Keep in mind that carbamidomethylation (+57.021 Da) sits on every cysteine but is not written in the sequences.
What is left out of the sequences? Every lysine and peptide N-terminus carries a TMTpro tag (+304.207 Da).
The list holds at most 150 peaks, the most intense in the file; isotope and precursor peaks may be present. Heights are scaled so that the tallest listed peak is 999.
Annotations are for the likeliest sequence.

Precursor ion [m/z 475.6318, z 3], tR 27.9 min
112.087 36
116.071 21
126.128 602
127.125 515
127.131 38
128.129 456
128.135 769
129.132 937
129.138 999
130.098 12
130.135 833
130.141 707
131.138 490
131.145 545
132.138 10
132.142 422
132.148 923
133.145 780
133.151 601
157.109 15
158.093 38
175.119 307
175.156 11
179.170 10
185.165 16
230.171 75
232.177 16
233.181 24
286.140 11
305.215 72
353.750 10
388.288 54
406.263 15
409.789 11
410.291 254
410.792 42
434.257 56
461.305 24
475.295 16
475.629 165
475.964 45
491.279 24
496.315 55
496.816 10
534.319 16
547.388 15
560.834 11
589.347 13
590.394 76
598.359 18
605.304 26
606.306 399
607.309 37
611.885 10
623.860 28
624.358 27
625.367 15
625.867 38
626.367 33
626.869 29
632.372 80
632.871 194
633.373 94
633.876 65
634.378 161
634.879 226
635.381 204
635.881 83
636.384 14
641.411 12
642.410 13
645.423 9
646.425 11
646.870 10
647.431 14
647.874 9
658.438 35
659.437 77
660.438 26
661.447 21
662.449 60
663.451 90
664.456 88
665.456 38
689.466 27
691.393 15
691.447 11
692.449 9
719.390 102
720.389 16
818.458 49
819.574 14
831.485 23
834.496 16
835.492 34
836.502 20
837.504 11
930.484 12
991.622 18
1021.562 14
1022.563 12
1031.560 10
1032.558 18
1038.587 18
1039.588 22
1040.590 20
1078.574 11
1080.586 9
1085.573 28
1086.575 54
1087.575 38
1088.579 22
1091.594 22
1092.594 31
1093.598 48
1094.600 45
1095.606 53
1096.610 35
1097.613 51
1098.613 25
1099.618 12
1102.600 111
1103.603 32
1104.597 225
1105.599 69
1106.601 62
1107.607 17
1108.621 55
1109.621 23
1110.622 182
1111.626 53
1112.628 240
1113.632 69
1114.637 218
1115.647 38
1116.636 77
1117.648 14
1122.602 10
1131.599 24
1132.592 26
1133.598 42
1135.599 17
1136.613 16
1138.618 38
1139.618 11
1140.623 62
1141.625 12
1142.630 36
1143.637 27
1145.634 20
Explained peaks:
- y1 +R, 175.119
- y3^2 +VK, 353.750
- y4 +I, 819.574
- y4^2, 410.291
- y6 +GD, 991.622
- y6^2, 496.315
- b1 +E, 434.257
- b2 +G, 491.279
- b3 +D, 606.306
- b4 +I, 719.390
- b5 +V, 818.458
- y1-H2O, 157.109
- y1-NH3, 158.093
- y2-NH3, 590.394
- y3-NH3, 689.466
- a1, 406.263
- a4, 691.393
- precursor^3, 475.629
- GDI internal, 286.140
- Imm-R-NH3, 112.087
- whole tag, 305.215
- reporter ion, 126.128
- reporter ion, 127.125
- reporter ion, 127.131
- reporter ion, 128.129
- reporter ion, 128.135
- reporter ion, 129.132
- reporter ion, 129.138
- reporter ion, 130.135
- reporter ion, 130.141
- reporter ion, 131.138
- reporter ion, 131.145
- reporter ion, 132.138
- reporter ion, 132.142
- reporter ion, 132.148
- reporter ion, 133.145
- reporter ion, 133.151
- y4^2 M+1, 410.792
- precursor^3 M+1, 475.964
- y6^2 M+1, 496.816
- b3 M+1, 607.309
- b4 M+1, 720.389
Assignment: EGDIVKR (0.99)
Modifications: only the fixed ones; Chemical formula: C50[13C]14H111N13[15N]4O18; Monoisotopic mass: 1423.8644 Da; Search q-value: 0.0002; Source protein: ATP synthase F(1) complex subunit alpha, mitochondrial (ATP5F1A, P25705); Position in protein: 127-133; Observed mass: 1423.874 Da; Residues the ladder does not order: none

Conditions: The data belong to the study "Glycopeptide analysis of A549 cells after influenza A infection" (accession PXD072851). Sample details: organism: Homo sapiens; influenza A virus; strain: A549; material: cells; fraction: F14. The proteins were cleaved with trypsin. Frag. method: HCD.